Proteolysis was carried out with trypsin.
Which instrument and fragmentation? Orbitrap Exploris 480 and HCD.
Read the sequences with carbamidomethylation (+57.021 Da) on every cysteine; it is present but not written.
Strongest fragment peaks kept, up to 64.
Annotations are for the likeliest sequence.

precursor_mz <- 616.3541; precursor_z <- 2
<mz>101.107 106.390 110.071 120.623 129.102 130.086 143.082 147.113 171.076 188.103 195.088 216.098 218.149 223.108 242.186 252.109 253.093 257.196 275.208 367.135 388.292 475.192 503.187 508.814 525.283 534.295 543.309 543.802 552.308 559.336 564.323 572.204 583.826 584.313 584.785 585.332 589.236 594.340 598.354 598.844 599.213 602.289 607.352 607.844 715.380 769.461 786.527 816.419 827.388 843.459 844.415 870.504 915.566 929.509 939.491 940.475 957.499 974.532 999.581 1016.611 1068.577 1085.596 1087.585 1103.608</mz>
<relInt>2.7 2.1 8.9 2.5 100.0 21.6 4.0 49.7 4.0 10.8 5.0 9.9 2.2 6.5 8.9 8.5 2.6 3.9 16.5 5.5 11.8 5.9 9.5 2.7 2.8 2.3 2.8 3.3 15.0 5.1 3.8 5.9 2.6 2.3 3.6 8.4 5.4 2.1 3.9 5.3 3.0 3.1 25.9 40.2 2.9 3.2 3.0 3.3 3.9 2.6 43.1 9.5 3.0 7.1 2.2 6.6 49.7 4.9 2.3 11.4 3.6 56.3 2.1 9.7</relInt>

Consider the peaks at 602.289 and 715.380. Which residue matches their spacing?
The residue mass of leucine or isoleucine (L/I) is 113.084, which matches the gap of 113.091.

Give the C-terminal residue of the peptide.
Lysine, K.

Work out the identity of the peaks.
y1 +K at 147.113, y2 +K at 275.208, y3 +L at 388.292, y6 +RLE at 786.527, y7 +E at 915.566, y8 +T at 1016.611, y8++ at 508.814, y9++ +T at 559.336, b2 +NT at 216.098, b5 +TER at 602.289, b6 +L at 715.380, b7 +E at 844.415, b8 +L at 957.499, b9 +K at 1085.596, y1-H2O at 129.102, y1-NH3 at 130.086, y2-H2O at 257.196, y8-NH3 at 999.581, b7-NH3 at 827.388, b8-H2O at 939.491, b8-NH3 at 940.475, b9-NH3 at 1068.577, b9-H2O++ at 534.295, a2 at 188.103, a7 at 816.419, a8 at 929.509, precursor-H2O++ at 607.352, precursor-NH3++ at 607.844, int. LK at 242.186, imm. K at 101.107

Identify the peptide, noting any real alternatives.
NTTERLELKK
Match confidence: almost certain, 99%

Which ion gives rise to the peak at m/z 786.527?
What appears at m/z 786.527 is y6, namely the last 6 residues (RLELKK), charge 1+.

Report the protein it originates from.
Large ribosomal subunit protein bL33 (rpmG, Q8A9A0, Bacteroides thetaiotaomicron), residues 38 to 47 (not unique: other genes encoding it, 1).

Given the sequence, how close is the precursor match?
The theoretical m/z is 616.3539, which gives an error of +0.4 ppm.